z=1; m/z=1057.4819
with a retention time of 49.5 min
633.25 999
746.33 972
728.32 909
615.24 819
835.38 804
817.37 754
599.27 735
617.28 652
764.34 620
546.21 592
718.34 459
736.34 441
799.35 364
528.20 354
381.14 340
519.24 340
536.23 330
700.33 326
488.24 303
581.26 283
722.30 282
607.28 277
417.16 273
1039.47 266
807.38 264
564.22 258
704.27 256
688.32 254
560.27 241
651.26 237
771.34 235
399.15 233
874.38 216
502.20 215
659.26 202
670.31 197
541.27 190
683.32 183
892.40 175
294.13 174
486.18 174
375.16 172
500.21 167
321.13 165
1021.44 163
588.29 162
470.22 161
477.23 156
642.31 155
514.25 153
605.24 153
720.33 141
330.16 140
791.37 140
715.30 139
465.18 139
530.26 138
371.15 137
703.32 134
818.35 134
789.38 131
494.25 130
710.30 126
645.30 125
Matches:
- EEGTFSLAGF (99%)
Monoisotopic mass: 1056.4764 Da | Bonds covered: 6 of 9 | Species: Homo sapiens | Neutral mass: 1056.475 Da | Residues the ladder does not order: E1-T4
Assignments:
b6-H2O 633.25
b7-H2O 746.33
b8 835.38
b8-H2O 817.37
b7 764.34
b5-H2O 546.21
a7 736.34
a5 536.23
b4 417.16
prec-H2O 1039.47
a8 807.38
b5 564.22
b6 651.26
b9-H2O 874.38
b9 892.40
y5 494.25

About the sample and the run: Sample: Homo sapiens. Conditions of this sample: material: pleural effusion cells; clinical group: epithelioid malignant pleural mesothelioma; extract: HLA class I peptides (W6/32 immunoprecipitation). The samples were not digested with a protease. The instrument in this experiment was Bruker Daltonics timsTOF series.